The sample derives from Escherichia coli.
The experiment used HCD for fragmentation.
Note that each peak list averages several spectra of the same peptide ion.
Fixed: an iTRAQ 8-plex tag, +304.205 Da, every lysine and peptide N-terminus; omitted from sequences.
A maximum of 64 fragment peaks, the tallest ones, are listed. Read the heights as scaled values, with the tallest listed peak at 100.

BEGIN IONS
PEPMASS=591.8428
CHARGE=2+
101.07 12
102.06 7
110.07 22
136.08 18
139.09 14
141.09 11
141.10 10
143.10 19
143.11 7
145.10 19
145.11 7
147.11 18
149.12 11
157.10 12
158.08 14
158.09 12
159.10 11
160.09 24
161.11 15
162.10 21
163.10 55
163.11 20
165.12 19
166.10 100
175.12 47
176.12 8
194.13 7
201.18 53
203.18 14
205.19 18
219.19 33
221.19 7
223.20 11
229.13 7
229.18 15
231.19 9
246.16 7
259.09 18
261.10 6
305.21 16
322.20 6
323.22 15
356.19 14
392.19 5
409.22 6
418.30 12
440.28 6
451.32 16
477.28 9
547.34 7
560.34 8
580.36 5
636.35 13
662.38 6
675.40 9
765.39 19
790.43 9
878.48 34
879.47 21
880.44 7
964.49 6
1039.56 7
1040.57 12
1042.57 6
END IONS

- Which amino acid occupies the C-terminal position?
  Arginine, R.

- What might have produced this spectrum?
  IEQVYAR
Match confidence: high, 99%

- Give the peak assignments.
  101.07  imm. Q
102.06  imm. E
136.08  imm. Y
158.09  y1-NH3
175.12  y1
229.13  y2-NH3
246.16  y2
305.21  intact tag
392.19  y3-NH3
409.22  y3
418.30  b1
547.34  b2
636.35  y5
675.40  b3
765.39  y6

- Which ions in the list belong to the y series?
  y1, y2, y3, y5 and y6.

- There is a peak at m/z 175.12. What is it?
  Identity of m/z 175.12: y1 - the last residue (R), charge 1+.